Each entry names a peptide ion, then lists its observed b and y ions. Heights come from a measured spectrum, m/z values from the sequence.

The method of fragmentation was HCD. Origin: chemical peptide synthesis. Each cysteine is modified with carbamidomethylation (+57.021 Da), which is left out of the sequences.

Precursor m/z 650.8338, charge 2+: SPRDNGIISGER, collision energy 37
- {175.119, 100} y1
- {185.092, 11} b2
- {304.162, 3} y2
- {341.193, 13} b3
- {361.183, 14} y3
- {448.215, 33} y4
- {456.220, 25} b4
- {558.791, 21} y10^2+
- {561.299, 35} y5
- {563.778, 9} b11^2+
- {570.263, 8} b5
- {607.318, 20} y11^2+
- {627.284, 24} b6
- {674.383, 10} y6
- {731.405, 33} y7
- {740.369, 45} b7
- {845.448, 52} y8
- {853.453, 27} b8
- {940.485, 12} b9
- {960.474, 71} y9
- {997.506, 13} b10
- {1126.549, 26} b11

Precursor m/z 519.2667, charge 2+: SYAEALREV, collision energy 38
- {118.086, 1} y1
- {247.129, 1} y2
- {251.103, 32} b2
- {322.140, 7} b3
- {403.230, 8} y3
- {516.314, 14} y4
- {587.351, 46} y5
- {716.394, 39} y6
- {787.431, 100} y7
- {950.494, 1} y8

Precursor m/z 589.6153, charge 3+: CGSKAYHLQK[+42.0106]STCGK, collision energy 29
- {147.113, 27} y1
- {204.134, 25} y2
- {218.059, 18} b2
- {364.165, 17} y3
- {402.677, 98} b7^2+
- {459.219, 58} b8^2+
- {465.213, 24} y4
- {482.250, 16} y8^2+
- {523.248, 30} b9^2+
- {550.779, 24} y9^2+
- {552.245, 64} y5
- {608.301, 29} b10^2+
- {667.830, 25} y11^2+
- {722.350, 95} y6
- {731.877, 29} y12^2+
- {775.393, 71} y13^2+
- {804.346, 59} b7
- {810.867, 21} b14^2+
- {850.409, 100} y7
- {963.493, 30} y8

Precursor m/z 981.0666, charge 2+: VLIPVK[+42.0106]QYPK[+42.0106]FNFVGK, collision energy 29
- {147.113, 3} y1
- {204.134, 17} y2
- {213.160, 52} b2
- {303.203, 4} y3
- {326.244, 3} b3
- {450.271, 4} y4
- {564.314, 9} y5
- {692.471, 3} b6
- {711.382, 9} y6
- {720.388, 17} y11^2+
- {818.448, 100} y13^2+
- {874.990, 18} y14^2+
- {978.541, 62} y8
- {983.592, 3} b8
- {1141.604, 36} y9
- {1269.663, 18} y10
- {1397.819, 3} b11
- {1439.768, 15} y11
- {1635.889, 31} y13

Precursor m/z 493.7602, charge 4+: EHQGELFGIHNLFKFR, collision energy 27
- {175.119, 2} y1
- {267.109, 8} b2
- {291.119, 2} b5^2+
- {321.184, 2} y7^3+
- {322.187, 4} y2
- {347.661, 1} b6^2+
- {358.878, 2} y8^3+
- {377.886, 9} y9^3+
- {395.167, 4} b3
- {412.742, 2} y6^2+
- {421.196, 1} b7^2+
- {426.908, 24} y10^3+
- {450.282, 5} y3
- {452.189, 3} b4
- {464.603, 5} y11^3+
- {481.272, 34} y7^2+
- {526.624, 2} y13^3+
- {537.814, 8} y8^2+
- {566.325, 100} y9^2+
- {569.311, 3} y14^3+
- {581.231, 25} b5
- {597.351, 4} y4
- {631.799, 1} b11^2+
- {639.859, 70} y10^2+
- {688.341, 1} b12^2+
- {694.315, 26} b6
- {696.401, 8} y11^2+
- {710.435, 3} y5
- {789.433, 1} y13^2+
- {824.478, 6} y6
- {898.405, 2} b8
- {961.537, 1} y7

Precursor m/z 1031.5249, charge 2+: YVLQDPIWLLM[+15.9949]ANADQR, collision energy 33
- {175.119, 7} y1
- {263.139, 100} b2
- {303.178, 87} y2
- {376.223, 22} b3
- {418.204, 8} y3
- {489.242, 10} y4
- {504.282, 8} b4
- {603.284, 19} y5
- {617.306, 5} y10^2+
- {619.309, 20} b5
- {674.322, 34} y6
- {716.361, 4} b6
- {722.374, 7} y12^2+
- {821.357, 33} y7
- {829.445, 6} b7
- {934.441, 52} y8
- {1015.525, 5} b8
- {1047.525, 42} y9
- {1128.609, 3} b9
- {1233.604, 47} y10
- {1346.688, 6} y11
- {1443.741, 55} y12
- {1558.768, 15} y13
- {1686.827, 3} y14

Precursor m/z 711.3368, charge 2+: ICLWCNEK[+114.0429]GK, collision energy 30
- {147.113, 6} y1
- {204.134, 14} y2
- {274.122, 95} b2
- {387.206, 31} b3
- {446.272, 18} y3
- {518.237, 5} y7^2+
- {573.285, 6} b4
- {574.779, 8} y8^2+
- {575.315, 9} y4
- {654.795, 28} y9^2+
- {689.358, 27} y5
- {849.388, 79} y6
- {1035.468, 100} y7
- {1148.552, 72} y8
- {1308.582, 9} y9

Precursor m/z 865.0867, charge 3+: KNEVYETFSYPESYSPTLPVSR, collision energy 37
- {175.119, 14} y1
- {229.640, 2} y4^2+
- {243.145, 4} b2
- {262.151, 6} y2
- {361.219, 2} y3
- {372.188, 5} b3
- {385.232, 7} y7^2+
- {458.272, 63} y4
- {471.256, 8} b4
- {571.356, 11} y5
- {634.320, 8} b5
- {666.843, 2} y12^2+
- {672.404, 16} y6
- {763.362, 11} b6
- {769.457, 100} y7
- {856.489, 60} y8
- {864.410, 11} b7
- {1011.478, 5} b8
- {1019.552, 21} y9
- {1098.510, 8} b9
- {1106.584, 34} y10
- {1176.057, 1} y20^2+
- {1235.627, 11} y11
- {1261.573, 8} b10
- {1332.679, 30} y12

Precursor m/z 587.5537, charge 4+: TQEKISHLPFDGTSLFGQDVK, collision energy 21
- {147.113, 6} y1
- {230.114, 4} b2
- {246.181, 6} y2
- {347.182, 35} y6^2+
- {361.208, 2} y3
- {403.724, 10} y7^2+
- {447.240, 6} y8^2+
- {469.259, 4} b8^2+
- {489.267, 6} y4
- {546.288, 77} y5
- {552.286, 4} b15^3+
- {583.293, 38} y16^3+
- {583.788, 6} y11^2+
- {601.309, 2} b16^3+
- {620.316, 4} b17^3+
- {648.833, 8} b11^2+
- {677.344, 12} b12^2+
- {693.357, 100} y6
- {705.849, 2} y13^2+
- {727.867, 21} b13^2+
- {749.387, 4} y20^3+
- {762.391, 75} y14^2+
- {771.383, 73} b14^2+
- {806.441, 19} y7
- {827.925, 65} b15^2+
- {893.473, 6} y8
- {937.510, 4} b8

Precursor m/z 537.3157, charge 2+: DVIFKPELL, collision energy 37
- {132.102, 28} y1
- {215.103, 67} b2
- {245.186, 21} y2
- {328.187, 19} b3
- {374.229, 5} y3
- {471.281, 100} y4
- {475.255, 4} b4
- {599.376, 32} y5
- {746.445, 23} y6
- {829.445, 4} b7
- {859.529, 11} y7

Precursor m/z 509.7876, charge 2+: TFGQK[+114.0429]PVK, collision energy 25
- {147.113, 8} y1
- {249.123, 26} b2
- {306.145, 3} b3
- {343.234, 14} y3
- {357.219, 1} y5^2+
- {385.730, 8} y6^2+
- {434.203, 2} b4
- {459.264, 16} y7^2+
- {585.372, 10} y4
- {676.341, 7} b5
- {713.430, 6} y5
- {770.452, 100} y6
- {872.462, 6} b7
- {917.520, 3} y7

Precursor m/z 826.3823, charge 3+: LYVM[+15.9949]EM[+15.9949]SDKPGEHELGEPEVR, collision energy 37
- {175.119, 30} y1
- {274.187, 76} y2
- {277.155, 100} b2
- {376.223, 17} b3
- {403.230, 2} y3
- {500.283, 88} y4
- {523.258, 5} b4
- {533.270, 14} y9^2+
- {565.249, 1} b9^2+
- {626.302, 5} y11^2+
- {629.325, 9} y5
- {652.301, 3} b5
- {674.828, 44} y12^2+
- {686.347, 61} y6
- {738.876, 40} y13^2+
- {796.389, 6} y14^2+
- {799.431, 66} y7
- {839.905, 13} y15^2+
- {913.423, 7} y16^2+
- {928.473, 44} y8
- {977.944, 6} y17^2+
- {1051.462, 2} y18^2+
- {1065.532, 26} y9
- {1100.996, 1} y19^2+
- {1194.575, 4} y10
- {1251.596, 12} y11
- {1348.649, 72} y12
- {1476.744, 3} y13
- {1678.803, 2} y15

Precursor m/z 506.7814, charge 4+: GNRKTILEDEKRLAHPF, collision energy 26
- {166.086, 8} y1
- {263.139, 42} y2
- {279.161, 3} b5^2+
- {335.703, 6} b6^2+
- {392.245, 3} b7^2+
- {434.761, 14} y7^2+
- {452.242, 3} y11^3+
- {456.268, 6} b4
- {499.283, 6} y8^2+
- {514.280, 3} b9^2+
- {556.796, 3} y9^2+
- {578.801, 6} b10^2+
- {587.995, 100} b15^3+
- {621.317, 11} y10^2+
- {677.859, 17} y11^2+